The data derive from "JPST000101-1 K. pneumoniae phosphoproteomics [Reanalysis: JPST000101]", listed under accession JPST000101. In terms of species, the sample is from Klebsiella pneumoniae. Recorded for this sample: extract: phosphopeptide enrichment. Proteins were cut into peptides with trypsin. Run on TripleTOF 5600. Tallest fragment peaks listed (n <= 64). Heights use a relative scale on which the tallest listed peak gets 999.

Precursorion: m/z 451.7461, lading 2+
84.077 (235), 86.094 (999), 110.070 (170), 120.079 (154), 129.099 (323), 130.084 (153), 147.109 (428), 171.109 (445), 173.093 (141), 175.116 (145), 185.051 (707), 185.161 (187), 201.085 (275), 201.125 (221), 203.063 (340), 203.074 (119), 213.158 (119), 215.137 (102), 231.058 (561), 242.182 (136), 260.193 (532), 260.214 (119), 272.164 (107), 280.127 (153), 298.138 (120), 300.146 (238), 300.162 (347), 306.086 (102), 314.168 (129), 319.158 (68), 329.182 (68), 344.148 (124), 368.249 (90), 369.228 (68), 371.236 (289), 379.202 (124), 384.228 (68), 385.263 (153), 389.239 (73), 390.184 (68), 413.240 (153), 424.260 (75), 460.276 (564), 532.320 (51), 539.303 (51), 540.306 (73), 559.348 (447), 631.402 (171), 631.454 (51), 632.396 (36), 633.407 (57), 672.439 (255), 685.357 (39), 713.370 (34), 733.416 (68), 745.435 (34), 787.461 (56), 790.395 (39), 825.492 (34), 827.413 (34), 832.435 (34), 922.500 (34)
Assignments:
260.193	y2 +IK
389.239	y3 +E
460.276	y4 +A
559.348	y5 +V
672.439	y6 +L
787.461	y7 +D
231.058	b2 +DD
344.148	b3 +L
130.084	y1-NH3
371.236	y3-H2O
203.063	a2
413.240	internal LVAE
86.094	imm. L/I
Candidate: DDLVAEIK (99%)
Modified residues: none | Bonds covered: 6 of 7 | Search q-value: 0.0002 | Protein: ATP-dependent 6-phosphofructokinase (pfkA, A6TGB8) | Protein positions: 200-207 | Stretches of unproven order: I7-K8